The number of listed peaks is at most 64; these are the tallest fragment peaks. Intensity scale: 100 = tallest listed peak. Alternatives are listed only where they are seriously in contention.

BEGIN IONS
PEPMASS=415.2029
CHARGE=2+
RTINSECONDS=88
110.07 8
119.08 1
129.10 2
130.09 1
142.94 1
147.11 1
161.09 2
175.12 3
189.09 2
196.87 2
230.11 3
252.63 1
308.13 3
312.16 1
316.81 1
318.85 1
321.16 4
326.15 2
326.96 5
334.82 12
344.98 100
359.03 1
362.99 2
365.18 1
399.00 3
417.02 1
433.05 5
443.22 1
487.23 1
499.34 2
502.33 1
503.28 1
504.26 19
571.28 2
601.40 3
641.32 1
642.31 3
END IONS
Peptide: TSHPMTR
Est. probability: 85%
Chemical formula: C33H56N12O11S
Cleavages seen: 3 of 6
Source protein: 1,4-alpha-glucan-branching enzyme (A0A0F7SMD3)
Residues: 97-103
Precursor neutral mass: 828.391 Da
Stretches of unproven order: T1-S2, P4-T6
Labelled peaks:
504.26	y4
110.07	immonium H
321.16	y5++
175.12	y1
308.13	b3-H2O
161.09	a2
326.15	b3
189.09	b2
641.32	y5
487.23	y4-NH3
252.63	y4++
312.16	y5-H2O++

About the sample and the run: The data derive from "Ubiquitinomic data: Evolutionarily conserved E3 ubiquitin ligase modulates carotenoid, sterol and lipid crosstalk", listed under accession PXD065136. Sample from Phaffia rhodozyma. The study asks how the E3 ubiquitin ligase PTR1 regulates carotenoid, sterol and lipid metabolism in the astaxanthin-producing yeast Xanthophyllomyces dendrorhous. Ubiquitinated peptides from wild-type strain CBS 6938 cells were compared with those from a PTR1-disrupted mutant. The digest was prepared with trypsin. The mass spectrometer used was Q Exactive HF-X, with HCD as the fragmentation method.